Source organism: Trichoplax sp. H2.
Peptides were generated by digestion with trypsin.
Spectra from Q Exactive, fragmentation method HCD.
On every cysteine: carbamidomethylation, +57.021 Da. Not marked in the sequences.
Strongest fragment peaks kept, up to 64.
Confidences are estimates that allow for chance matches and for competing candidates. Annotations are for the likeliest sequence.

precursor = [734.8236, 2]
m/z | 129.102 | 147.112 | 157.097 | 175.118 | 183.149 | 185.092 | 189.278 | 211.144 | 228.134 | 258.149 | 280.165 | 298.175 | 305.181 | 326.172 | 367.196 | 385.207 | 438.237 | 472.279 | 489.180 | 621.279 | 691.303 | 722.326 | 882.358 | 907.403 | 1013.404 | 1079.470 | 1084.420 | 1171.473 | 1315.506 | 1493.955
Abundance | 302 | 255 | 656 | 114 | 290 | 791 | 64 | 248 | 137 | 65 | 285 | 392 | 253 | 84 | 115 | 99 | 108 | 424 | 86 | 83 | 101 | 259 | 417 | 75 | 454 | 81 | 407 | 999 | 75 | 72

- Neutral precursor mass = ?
  1467.633 Da, found by subtracting 1.00728 from the m/z and multiplying the difference by 2.

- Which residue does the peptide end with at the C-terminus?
  It is lysine (K).

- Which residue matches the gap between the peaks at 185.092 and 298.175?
  The gap amounts to 113.083; the matching residue is leucine or isoleucine (L/I) at residue mass 113.084.

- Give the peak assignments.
  147.112 (y1), 305.181 (y3), 621.279 (y6), 722.326 (y7), 882.358 (y8), 1013.404 (y9), 1084.420 (y10), 1171.473 (y11), 691.303 (y13(2+)), 185.092 (b2), 298.175 (b3), 385.207 (b4), 129.102 (y1-H2O), 280.165 (b3-H2O), 367.196 (b4-H2O), 438.237 (b5-H2O), 157.097 (a2), 183.149 (internal-PI-CO), 211.144 (internal-PI)

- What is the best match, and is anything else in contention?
  SPISAMCTNSDGTK [0.99]

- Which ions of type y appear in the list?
  y1, y3, y6, y7, y8, y9, y10, y11 and y13.

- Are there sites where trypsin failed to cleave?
  Missed sites: 0.